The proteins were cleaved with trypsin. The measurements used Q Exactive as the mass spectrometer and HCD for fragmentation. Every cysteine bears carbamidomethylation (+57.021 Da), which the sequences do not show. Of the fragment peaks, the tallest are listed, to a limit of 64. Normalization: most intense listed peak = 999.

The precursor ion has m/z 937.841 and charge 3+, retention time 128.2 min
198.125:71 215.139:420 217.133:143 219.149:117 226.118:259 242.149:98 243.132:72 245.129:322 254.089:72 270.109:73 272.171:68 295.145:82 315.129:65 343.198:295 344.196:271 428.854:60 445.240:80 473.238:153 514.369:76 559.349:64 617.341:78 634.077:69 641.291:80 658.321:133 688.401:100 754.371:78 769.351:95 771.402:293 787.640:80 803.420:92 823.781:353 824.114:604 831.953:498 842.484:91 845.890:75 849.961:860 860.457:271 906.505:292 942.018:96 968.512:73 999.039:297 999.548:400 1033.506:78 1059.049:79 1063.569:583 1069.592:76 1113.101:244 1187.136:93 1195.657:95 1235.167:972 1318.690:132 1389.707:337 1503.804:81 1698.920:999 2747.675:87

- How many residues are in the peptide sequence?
  A total of 25 residues.

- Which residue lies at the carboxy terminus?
  R = arginine.

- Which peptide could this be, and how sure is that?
  1) TLQPFVENALPVIAQQMKDESVVVR (prob. 99%)

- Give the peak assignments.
  1698.920 [y15] | 1235.167 [y22^2] | 849.961 [y15^2] | 824.114 [y22^3 M+1] | 1063.569 [y19^2] | 215.139 [b2] | 999.548 [y18^2 M+1] | 823.781 [y22^3] | 1389.707 [y12] | 245.129 [internal PF] | 999.039 [y18^2] | 343.198 [b3] | 906.505 [y16^2] | 344.196 [internal PFV] | 226.118 [internal QP] | 1113.101 [y20^2] | 473.238 [internal PFVE] | 217.133 [internal PF-28] | 658.321 [internal PFVENA] | 1318.690 [y11] | 688.401 [y6] | 242.149 [internal LQ] | 942.018 [y17^2] | 803.420 [y7] | 198.125 [internal QP-28] | 315.129 [internal ENA] | 559.349 [y5]